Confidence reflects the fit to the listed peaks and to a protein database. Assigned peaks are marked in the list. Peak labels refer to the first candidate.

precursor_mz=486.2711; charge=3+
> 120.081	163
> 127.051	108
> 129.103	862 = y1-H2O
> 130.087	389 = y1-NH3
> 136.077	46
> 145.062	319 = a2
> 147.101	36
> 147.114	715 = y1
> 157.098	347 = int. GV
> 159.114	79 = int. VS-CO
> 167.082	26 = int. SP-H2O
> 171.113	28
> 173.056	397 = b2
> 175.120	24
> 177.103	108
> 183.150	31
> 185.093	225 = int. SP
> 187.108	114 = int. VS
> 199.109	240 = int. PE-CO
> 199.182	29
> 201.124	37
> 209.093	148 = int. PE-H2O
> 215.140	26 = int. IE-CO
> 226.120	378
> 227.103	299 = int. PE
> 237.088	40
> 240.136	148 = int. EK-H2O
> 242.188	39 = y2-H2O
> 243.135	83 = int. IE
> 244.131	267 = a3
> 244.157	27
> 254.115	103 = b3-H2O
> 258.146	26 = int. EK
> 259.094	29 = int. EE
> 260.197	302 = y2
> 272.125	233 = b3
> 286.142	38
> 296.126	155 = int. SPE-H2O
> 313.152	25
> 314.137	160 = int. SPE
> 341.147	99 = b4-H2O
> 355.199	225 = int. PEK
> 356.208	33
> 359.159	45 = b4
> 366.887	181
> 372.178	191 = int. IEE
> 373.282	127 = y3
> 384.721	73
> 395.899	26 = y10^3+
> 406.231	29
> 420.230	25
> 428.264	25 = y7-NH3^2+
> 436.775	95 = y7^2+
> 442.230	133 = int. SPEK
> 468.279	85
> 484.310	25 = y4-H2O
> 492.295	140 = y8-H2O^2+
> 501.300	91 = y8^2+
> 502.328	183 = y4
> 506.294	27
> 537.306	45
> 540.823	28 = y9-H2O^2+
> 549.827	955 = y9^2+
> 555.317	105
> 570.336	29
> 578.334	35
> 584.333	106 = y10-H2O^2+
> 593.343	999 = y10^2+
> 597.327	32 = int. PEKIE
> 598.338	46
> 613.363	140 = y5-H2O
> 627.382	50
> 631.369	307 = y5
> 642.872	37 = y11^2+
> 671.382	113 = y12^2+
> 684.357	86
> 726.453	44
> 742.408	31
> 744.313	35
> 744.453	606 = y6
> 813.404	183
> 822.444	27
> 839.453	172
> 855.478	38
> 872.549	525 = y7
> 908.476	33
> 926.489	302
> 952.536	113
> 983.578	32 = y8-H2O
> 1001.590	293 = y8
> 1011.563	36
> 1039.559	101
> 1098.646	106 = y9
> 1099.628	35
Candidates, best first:
* DGVSPEKIEELIK: high
Theoretical neutral mass: 1455.7821 Da; Matched intensity: 79%; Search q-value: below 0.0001; Neutral mass: 1455.791 Da

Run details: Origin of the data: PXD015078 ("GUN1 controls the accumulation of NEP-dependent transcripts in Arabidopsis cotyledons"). The sample comes from Arabidopsis thaliana. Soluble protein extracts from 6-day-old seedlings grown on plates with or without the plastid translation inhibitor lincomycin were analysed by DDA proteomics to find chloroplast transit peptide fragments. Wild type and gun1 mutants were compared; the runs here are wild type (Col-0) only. The sample: strain: Col-0; genotype: wild type; material: seedlings (cotyledons); treatment: none (no lincomycin); time: 6 days after sowing; extract: soluble protein fraction. Protease used: trypsin. Note that the instrument was Q Exactive.